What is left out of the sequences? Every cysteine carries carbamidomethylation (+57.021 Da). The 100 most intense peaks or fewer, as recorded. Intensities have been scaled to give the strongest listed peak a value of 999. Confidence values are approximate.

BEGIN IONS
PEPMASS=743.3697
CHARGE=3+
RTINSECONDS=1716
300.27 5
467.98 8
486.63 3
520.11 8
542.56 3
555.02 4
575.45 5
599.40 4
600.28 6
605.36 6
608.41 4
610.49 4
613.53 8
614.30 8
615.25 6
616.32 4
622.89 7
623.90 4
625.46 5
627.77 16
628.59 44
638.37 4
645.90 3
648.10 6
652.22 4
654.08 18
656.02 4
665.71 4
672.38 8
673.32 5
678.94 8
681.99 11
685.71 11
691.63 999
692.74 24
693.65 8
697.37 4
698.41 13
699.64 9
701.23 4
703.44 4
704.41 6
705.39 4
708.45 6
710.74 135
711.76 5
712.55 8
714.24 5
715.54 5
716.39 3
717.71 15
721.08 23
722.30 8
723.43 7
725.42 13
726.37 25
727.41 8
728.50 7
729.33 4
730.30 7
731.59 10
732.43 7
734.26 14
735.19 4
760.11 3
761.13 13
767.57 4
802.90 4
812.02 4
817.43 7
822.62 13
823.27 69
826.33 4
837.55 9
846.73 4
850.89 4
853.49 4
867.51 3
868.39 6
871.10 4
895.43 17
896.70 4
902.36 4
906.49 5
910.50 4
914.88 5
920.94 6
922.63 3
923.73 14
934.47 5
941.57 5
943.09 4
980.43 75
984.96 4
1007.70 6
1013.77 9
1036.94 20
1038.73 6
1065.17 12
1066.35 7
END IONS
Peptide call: unassigned
Measured neutral mass: 2227.087 Da

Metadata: Sample organism: Mus musculus. Recorded for this sample: strain: C57BL/6J; material: soleus muscle; treatment: hypergravity. Digest: trypsin. Acquired on LTQ Orbitrap Elite. Fragment masses are of low resolution, good to about 0.5 m/z.